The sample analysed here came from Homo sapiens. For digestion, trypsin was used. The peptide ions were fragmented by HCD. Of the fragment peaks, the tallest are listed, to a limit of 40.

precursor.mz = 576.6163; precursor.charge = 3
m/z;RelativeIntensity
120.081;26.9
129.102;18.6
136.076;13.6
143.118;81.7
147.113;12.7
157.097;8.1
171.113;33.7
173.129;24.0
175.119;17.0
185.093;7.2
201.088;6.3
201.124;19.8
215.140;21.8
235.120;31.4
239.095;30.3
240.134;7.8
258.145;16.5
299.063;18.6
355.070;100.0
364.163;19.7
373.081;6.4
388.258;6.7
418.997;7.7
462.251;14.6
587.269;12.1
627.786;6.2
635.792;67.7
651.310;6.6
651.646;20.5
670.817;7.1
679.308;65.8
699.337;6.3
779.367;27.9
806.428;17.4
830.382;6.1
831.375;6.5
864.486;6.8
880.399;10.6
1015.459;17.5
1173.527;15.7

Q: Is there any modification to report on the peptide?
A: No, none.

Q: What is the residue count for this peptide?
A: A total of 16 residues.

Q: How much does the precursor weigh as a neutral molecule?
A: 1726.827 Da, the result of (m/z minus 1.00728) times 3.

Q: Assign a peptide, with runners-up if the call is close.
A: GISISPSAGQMQMQHR
Probability correct: 0.99
Could also be: none

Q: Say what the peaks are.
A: 143.118: a2, 157.097: internal SP-28, 171.113: b2, 173.129: internal IS-28, 175.119: y1, 185.093: internal SP, 201.124: internal IS, 240.134: b3-18, 258.145: b3, 587.269: y10(2+), 635.792: y11(2+), 679.308: y12(2+), 699.337: y5, 779.367: y14(2+), 830.382: y6, 1015.459: y8, 1173.527: y10

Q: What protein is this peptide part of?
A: Serine/threonine-protein kinase SIK3 (SIK3, Q9Y2K2), residues 832 to 847.

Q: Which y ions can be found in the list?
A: y1, y5, y6, y8, y10, y11, y12 and y14.

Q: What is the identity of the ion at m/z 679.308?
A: The m/z 679.308 peak is y12(2+), meaning the last 12 residues (SPSAGQMQMQHR), charge 2+.